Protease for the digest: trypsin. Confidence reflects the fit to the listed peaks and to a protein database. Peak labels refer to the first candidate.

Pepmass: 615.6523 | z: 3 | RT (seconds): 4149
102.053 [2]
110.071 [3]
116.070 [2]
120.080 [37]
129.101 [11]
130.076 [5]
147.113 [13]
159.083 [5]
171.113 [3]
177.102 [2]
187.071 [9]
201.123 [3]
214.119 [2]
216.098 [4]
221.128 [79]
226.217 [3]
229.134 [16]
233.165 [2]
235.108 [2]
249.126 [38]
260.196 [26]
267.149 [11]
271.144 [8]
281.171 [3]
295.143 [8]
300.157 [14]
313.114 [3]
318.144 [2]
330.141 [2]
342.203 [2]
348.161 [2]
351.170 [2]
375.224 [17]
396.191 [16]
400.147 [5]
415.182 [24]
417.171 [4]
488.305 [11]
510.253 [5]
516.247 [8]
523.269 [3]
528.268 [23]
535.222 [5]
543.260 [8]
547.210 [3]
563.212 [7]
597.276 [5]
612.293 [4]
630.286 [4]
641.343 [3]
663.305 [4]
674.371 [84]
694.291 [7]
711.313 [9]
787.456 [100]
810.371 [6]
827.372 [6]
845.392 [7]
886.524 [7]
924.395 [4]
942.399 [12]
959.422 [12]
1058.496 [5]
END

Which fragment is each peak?
147.113 -> y1 +K | 260.196 -> y2 +I | 375.224 -> y3 +D | 488.305 -> y4 +I | 674.371 -> y6 +GE | 787.456 -> y7 +I | 886.524 -> y8 +V | 249.126 -> b2 +TF | 396.191 -> b3 +F | 543.260 -> b4 +F | 630.286 -> b5 +S | 959.422 -> b8 +TNN | 1058.496 -> b9 +V | 129.101 -> y1-18 | 827.372 -> b7-18 | 942.399 -> b8-17 | 221.128 -> a2 | 171.113 -> int(IG) | 187.071 -> int(GE) | 214.119 -> int(NV) | 216.098 -> int(TN) | 235.108 -> int(FS) | 267.149 -> int(FF-28) | 295.143 -> int(FF) | 300.157 -> int(IGE) | 330.141 -> int(TNN) | 342.203 -> int(IDI) | 415.182 -> int(GEID) | 417.171 -> int(STNN) | 120.080 -> immonium F

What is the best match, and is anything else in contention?
TFFFSTNNVIGEIDIK
Confidence: 0.99
Runners-up: none in contention

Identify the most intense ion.
That's y7 at m/z 787.456, in other words the last 7 residues (IGEIDIK), charge 1+.

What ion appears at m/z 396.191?
m/z 396.191 is b3: the first 3 residues (TFF), charge 1+.